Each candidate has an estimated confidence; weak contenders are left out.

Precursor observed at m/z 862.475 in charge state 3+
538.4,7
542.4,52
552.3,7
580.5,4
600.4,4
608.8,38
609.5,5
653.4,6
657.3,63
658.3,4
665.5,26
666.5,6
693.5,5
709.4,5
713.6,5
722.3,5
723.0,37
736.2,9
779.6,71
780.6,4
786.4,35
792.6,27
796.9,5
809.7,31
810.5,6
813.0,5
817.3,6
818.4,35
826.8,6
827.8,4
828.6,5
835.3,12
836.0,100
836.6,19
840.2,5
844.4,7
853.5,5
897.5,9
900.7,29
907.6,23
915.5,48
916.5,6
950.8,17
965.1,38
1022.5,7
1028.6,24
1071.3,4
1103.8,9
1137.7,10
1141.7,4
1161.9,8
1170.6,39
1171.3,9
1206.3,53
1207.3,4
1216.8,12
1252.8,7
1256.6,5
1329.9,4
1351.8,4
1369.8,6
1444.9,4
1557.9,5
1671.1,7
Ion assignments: 542.4 [y5], 657.3 [y6], 786.4 [y7], 915.5 [y8], 1028.6 [y9], 1141.7 [y10], 1256.6 [y11], 1369.8 [y12], 840.2 [y15^2+], 580.5 [b3], 693.5 [b4], 792.6 [b5], 907.6 [b6], 1103.8 [b8], 1216.8 [b9], 1329.9 [b10], 1444.9 [b11], 723.0 [b11^2+], 1557.9 [b12], 779.6 [b12^2+], 1671.1 [b13], 836.0 [b13^2+], 900.7 [b14^2+], 965.1 [b15^2+], 1022.5 [b16^2+], 1071.3 [b17^2+], 1170.6 [b19^2+], 1206.3 [b20^2+], 1351.8 [y12-H2O], 1161.9 [b19-H2O^2+], 665.5 [b10^2+ or a4], 897.5 [y16^2+ or y8-H2O], 658.3 [y6 13C], 916.5 [y8 13C]
First choice: [TMTpro]-AGFIVDPVILDLIEEDPQAAR
Certainty: 0.99
Modifications: a TMTpro tag on the N-terminus | Formula: C111[13C]7H190N26[15N]2O36 | Calculated monoisotopic mass: 2584.4073 Da | Intensity explained: 73% | Bonds covered: 16 of 20 | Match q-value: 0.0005 | Protein: 3-dehydroquinate synthase (aroB, C3VNF5) | Protein's organism: Streptomyces venezuelae | Order not shown by the fragments: A1-F3, P7-V8, Q18-A19

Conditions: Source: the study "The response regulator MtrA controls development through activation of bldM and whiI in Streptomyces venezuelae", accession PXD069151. The origin of the sample is Streptomyces venezuelae. Conditions of this sample: strain: NRRL B-65442; material: mycelium from agar colonies; time: 5 days; mixed channels: wild type and mtrA deletion, each on MYM agar and R2YE agar; genome: NZ_CP018074.1. Proteolytic enzyme: trypsin. Acquired on Orbitrap Eclipse with CID. Low-resolution MS/MS; allow 0.5 m/z on fragment masses.